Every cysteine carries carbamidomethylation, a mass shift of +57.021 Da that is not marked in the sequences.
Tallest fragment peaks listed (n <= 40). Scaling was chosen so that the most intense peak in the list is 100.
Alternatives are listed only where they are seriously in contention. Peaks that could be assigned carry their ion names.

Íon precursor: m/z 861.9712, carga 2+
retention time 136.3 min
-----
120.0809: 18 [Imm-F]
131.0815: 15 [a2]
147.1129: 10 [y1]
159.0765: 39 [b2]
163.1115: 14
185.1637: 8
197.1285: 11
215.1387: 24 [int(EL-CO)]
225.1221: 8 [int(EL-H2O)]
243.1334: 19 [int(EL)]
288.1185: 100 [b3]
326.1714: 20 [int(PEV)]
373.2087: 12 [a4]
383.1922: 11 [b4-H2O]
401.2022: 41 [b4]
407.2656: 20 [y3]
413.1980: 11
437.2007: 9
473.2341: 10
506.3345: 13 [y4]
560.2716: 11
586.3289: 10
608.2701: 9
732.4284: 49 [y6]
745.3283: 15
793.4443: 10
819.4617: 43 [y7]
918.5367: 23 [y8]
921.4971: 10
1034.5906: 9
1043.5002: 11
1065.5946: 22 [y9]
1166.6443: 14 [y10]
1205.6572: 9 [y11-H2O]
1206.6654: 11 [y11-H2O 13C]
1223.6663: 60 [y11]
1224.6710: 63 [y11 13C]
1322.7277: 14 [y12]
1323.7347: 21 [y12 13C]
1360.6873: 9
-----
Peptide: SAELVGTFVSPEVFLK
Est. probability: 0.99
Close rivals: n/a
Calculated mass: 1721.9240 Da
Precursor error: +2.2 ppm
Bond coverage: 12 of 15
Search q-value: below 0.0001
Precursor neutral mass: 1721.928 Da
Residues the ladder does not order: S1-A2, P11-E12, F14-L15

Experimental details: The sample derives from Homo sapiens. Recorded for this sample: strain: HEK293T; material: cells; genotype: 3x-FLAG-viperin overexpression; treatment: anti-FLAG pull-down; extract: anti-FLAG immunoprecipitation. The digest was prepared with trypsin. Peptides were fragmented with HCD and the spectra were recorded on Orbitrap Fusion.